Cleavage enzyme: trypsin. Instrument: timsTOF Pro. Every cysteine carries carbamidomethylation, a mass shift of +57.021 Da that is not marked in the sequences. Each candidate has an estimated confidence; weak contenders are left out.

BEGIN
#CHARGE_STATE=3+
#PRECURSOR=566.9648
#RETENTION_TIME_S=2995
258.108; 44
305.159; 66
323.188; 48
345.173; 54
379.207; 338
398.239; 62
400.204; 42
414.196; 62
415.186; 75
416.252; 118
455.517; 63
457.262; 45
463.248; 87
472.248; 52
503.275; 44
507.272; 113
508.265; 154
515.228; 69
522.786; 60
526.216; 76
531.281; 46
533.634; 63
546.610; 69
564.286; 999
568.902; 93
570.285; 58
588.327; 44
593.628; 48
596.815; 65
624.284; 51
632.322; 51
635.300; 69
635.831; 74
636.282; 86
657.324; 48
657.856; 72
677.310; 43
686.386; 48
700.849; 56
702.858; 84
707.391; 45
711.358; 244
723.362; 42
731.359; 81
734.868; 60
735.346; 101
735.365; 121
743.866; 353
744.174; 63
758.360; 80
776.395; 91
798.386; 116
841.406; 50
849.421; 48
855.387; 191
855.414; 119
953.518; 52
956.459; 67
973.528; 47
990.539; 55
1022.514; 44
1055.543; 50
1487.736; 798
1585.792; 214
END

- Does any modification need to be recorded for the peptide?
  No, none.

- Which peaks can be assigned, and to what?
  y3 +GFR (379.207), y4 +Q (507.272), y5 +G (564.286), y6 +F (711.358), y7 +S (798.386), y8 +G (855.414), y9 +T (956.459), y10 +V (1055.543), y12²⁺ +KS (635.831), y14²⁺ +SE (743.866), y15 +V (1585.792), b12²⁺ (596.815), y2-NH3 (305.159), y14-H2O²⁺ (734.868), y14-NH3²⁺ (735.346), KSVT internal (416.252)

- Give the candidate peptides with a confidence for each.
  {"LVSEKSVTGSFGQGFR": 0.99}

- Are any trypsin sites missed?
  n = 1; after K5.

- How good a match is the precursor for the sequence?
  The computed m/z is 566.9652; the error is therefore -0.7 ppm.